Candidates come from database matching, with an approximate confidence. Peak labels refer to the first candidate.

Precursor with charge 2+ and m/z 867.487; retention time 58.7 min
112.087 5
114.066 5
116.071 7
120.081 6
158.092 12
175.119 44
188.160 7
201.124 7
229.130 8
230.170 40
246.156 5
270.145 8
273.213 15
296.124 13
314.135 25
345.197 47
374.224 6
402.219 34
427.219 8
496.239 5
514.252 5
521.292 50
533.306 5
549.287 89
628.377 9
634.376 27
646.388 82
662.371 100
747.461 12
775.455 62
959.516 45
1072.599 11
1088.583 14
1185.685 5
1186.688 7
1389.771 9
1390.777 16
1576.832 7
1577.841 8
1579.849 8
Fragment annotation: y1 (175.119), y2 (246.156), y5 (533.306), y6 (646.388), y9 (959.516), y10 (1072.599), y11 (1185.685), y13 (1389.771), b1 (345.197), b2 (402.219), b3 (549.287), b4 (662.371), b5 (775.455), b8 (1088.583), y1-NH3 (158.092), y2-NH3 (229.130), y6-H2O (628.377), a2 (374.224), a3 (521.292), a4 (634.376), a5 (747.461), internal LS (201.124), internal PTD-H2O (296.124), internal PTD (314.135), internal LPTD (427.219), internal PTDLS (514.252), immonium R-NH3 (112.087), immonium F (120.081), whole tag (230.170), y11 13C (1186.688)
What it could be:
* (tmt)-DGFLLPTDLSSLAR [almost certain]
Calculated monoisotopic mass: 1732.9562 Da
Matched intensity: 90%
Backbone bonds with an ion: 9 of 13
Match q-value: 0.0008
Protein: MIF4G domain-containing protein (Mif4gd, Q3UBZ5)
Location: 179-192
Organism: Mus musculus
Order not fixed by the main ion series: P6-D8, S10-L12

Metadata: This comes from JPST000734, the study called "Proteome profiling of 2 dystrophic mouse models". Sample: Mus musculus. Sample details: strain: C57BL/6 background; material: tibialis anterior muscle; health: mixed: healthy and Duchenne muscular dystrophy models; time: 80 weeks of age; multiplexed genotypes: wild type, mdx, mdx52 (3 mice each); fraction: IEF fraction 15. Proteolysis was carried out with trypsin. Acquisition details: instrument Q Exactive, fragmentation HCD.